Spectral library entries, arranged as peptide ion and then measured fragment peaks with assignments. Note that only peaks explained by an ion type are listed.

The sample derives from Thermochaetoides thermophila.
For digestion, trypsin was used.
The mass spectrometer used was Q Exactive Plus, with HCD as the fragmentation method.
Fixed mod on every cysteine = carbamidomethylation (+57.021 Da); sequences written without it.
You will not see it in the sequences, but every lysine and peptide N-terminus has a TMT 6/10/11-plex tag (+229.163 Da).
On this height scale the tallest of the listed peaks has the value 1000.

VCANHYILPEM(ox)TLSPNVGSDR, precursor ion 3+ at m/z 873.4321
picco 110.071: 219 (H immonium)
picco 136.075: 220 (Y immonium)
picco 230.169: 269 (intact tag)
picco 406.206: 1000 (b5++)
picco 434.198: 72 (y4)
picco 487.738: 730 (b6++)
picco 544.280: 303 (b7++)
picco 600.821: 92 (b8++)
picco 674.348: 336 (b4)
picco 744.360: 301 (y7)
picco 783.413: 66 (a5)
picco 811.406: 382 (b5)
picco 831.394: 286 (y8)
picco 944.478: 135 (y9)
picco 974.471: 190 (b6)
picco 1045.525: 177 (y10)
picco 1087.549: 215 (b7)
picco 1128.557: 89 (y11-CH4SO)
picco 1200.640: 193 (b8)
picco 1257.602: 72 (y12-CH4SO)
picco 1354.656: 596 (y13-CH4SO)
picco 1418.654: 270 (y13)
picco 1467.740: 89 (y14-CH4SO)
Match confidence: near certain

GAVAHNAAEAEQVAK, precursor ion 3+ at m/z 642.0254
picco 110.071: 185 (H immonium)
picco 230.170: 118 (intact tag)
picco 333.199: 416 (b5++)
picco 376.275: 308 (y1)
picco 390.221: 1000 (b6++)
picco 425.739: 978 (b7++)
picco 447.312: 803 (y2)
picco 452.745: 72 (b8-NH3++)
picco 457.296: 134 (b3)
picco 461.258: 536 (b8++)
picco 517.266: 105 (b9-NH3++)
picco 525.779: 670 (b9++)
picco 528.333: 527 (b4)
picco 546.380: 490 (y3)
picco 552.785: 60 (b10-NH3++)
picco 561.297: 356 (b10++)
picco 625.818: 341 (b11++)
picco 637.397: 67 (a5)
picco 657.411: 138 (y4-NH3)
picco 665.392: 203 (b5)
picco 674.439: 401 (y4)
picco 689.848: 195 (b12++)
picco 779.434: 78 (b6)
picco 803.482: 366 (y5)
picco 850.473: 73 (b7)
picco 874.518: 388 (y6)
picco 921.509: 63 (b8)
picco 985.548: 57 (y7-H2O)
picco 1003.561: 246 (y7)
picco 1057.567: 99 (y8-NH3)
picco 1074.597: 186 (y8)
picco 1128.600: 62 (y9-NH3)
picco 1145.635: 75 (y9)
Match confidence: near certain

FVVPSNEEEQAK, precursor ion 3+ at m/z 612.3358
picco 102.055: 45 (E immonium)
picco 226.082: 17 (int(NE-H2O))
picco 230.170: 93 (intact tag)
picco 241.081: 44 (int(EE-H2O))
picco 244.092: 27 (int(NE))
picco 259.092: 30 (int(EE))
picco 281.124: 43 (int(PSN-H2O))
picco 299.134: 35 (int(PSN))
picco 376.275: 320 (y1)
picco 377.238: 58 (b1)
picco 428.177: 62 (int(PSNE))
picco 447.312: 376 (y2)
picco 476.306: 254 (b2)
picco 547.380: 44 (a3)
picco 557.220: 29 (int(PSNEE))
picco 558.343: 89 (y3-NH3)
picco 575.373: 1000 (b3)
picco 686.402: 47 (y4-H2O)
picco 687.393: 27 (y4-NH3)
picco 704.413: 164 (y4)
picco 741.450: 53 (b5-H2O)
picco 759.459: 94 (b5)
picco 815.444: 20 (y5-H2O)
picco 816.436: 18 (y5-NH3)
picco 833.456: 67 (y5)
picco 873.502: 96 (b6)
picco 974.550: 17 (a7)
picco 1002.545: 60 (b7)
picco 1131.589: 33 (b8)
Match confidence: very likely

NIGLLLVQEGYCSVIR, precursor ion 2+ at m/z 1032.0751
picco 175.118: 420 (y1)
picco 230.170: 1000 (intact tag)
picco 344.212: 583 (b1)
picco 429.301: 326 (a2)
picco 457.297: 412 (b2)
picco 514.317: 488 (b3)
picco 627.404: 571 (b4)
picco 740.485: 560 (b5)
picco 853.569: 433 (b6)
picco 854.416: 327 (y7)
picco 952.638: 283 (b7)
picco 1023.568: 342 (parent-NH3++)
picco 1111.513: 322 (y9)
picco 1210.586: 293 (y10)
picco 1323.665: 342 (y11)
picco 1436.759: 263 (y12)
picco 1606.849: 363 (y14)
Match confidence: near certain

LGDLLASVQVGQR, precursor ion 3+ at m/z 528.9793
picco 159.112: 76 (int(SV-CO))
picco 175.118: 85 (y1)
picco 187.107: 33 (int(SV))
picco 228.134: 44 (int(VQ))
picco 230.169: 26 (intact tag)
picco 315.165: 33 (int(SVQ))
picco 343.172: 37 (y3-NH3)
picco 360.198: 257 (y3)
picco 442.239: 28 (y4-NH3)
picco 459.266: 285 (y4)
picco 515.301: 542 (b3)
picco 570.298: 108 (y5-NH3)
picco 587.325: 515 (y5)
picco 600.391: 34 (a4)
picco 628.385: 1000 (b4)
picco 686.393: 169 (y6)
picco 713.475: 59 (a5)
picco 741.469: 461 (b5)
picco 756.398: 31 (y7-NH3)
picco 773.425: 428 (y7)
picco 812.507: 187 (b6)
picco 826.452: 47 (y8-H2O)
picco 844.462: 369 (y8)
picco 881.528: 273 (b7-H2O)
picco 899.538: 152 (b7)
picco 980.595: 27 (b8-H2O)
picco 998.607: 21 (b8)
Match confidence: near certain

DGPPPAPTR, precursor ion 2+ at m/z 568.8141
picco 175.118: 281 (y1)
picco 230.169: 269 (intact tag)
picco 345.196: 462 (b1)
picco 356.192: 296 (y3-NH3)
picco 373.217: 78 (y3)
picco 402.217: 280 (b2)
picco 499.270: 177 (b3)
picco 541.310: 46 (y5)
picco 559.809: 148 (parent-H2O++)
picco 638.365: 107 (y6)
picco 735.412: 226 (y7)
picco 736.417: 322 (a6)
picco 764.412: 515 (b6)
picco 775.403: 69 (y8-NH3)
picco 792.434: 1000 (y8)
picco 934.513: 50 (a8)
picco 962.515: 93 (b8)
Match confidence: near certain